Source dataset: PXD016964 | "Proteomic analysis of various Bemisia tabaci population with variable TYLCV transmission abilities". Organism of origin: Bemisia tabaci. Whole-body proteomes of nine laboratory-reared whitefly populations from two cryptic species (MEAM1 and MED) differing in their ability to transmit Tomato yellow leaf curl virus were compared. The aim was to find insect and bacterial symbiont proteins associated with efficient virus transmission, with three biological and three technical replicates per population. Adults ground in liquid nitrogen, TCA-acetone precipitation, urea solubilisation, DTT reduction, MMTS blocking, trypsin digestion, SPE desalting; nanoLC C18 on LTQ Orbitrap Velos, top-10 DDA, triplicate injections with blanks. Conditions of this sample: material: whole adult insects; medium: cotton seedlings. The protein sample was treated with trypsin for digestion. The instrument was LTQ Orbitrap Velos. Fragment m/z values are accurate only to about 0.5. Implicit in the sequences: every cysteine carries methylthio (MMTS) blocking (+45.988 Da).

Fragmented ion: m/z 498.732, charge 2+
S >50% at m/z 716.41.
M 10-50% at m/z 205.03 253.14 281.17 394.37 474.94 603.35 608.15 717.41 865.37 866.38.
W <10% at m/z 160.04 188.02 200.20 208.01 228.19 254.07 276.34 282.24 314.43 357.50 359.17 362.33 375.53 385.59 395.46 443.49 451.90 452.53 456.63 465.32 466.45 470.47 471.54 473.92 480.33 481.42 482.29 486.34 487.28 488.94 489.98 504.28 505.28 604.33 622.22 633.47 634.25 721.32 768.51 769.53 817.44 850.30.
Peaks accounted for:
* 253.14 = a2
* 281.17 = b2
* 394.37 = b3
* 395.46 = b3 isotope
* 465.32 = a4
* 486.34 = y4-H2O
* 489.98 = parent-H2O 2+
* 504.28 = y4
* 505.28 = y4 isotope
* 603.35 = y5
* 622.22 = b5
* 716.41 = y6
* 717.41 = y6 isotope
* 850.30 = b7
* 865.37 = y7
* 866.38 = y7 isotope
Best match: MCLVEVEK, 0.99
Modifications: only the fixed ones
Monoisotopic mass: 995.4490 Da
Bond coverage: 6 of 7
Species: Bemisia tabaci
Residues the ladder does not order: V6-E7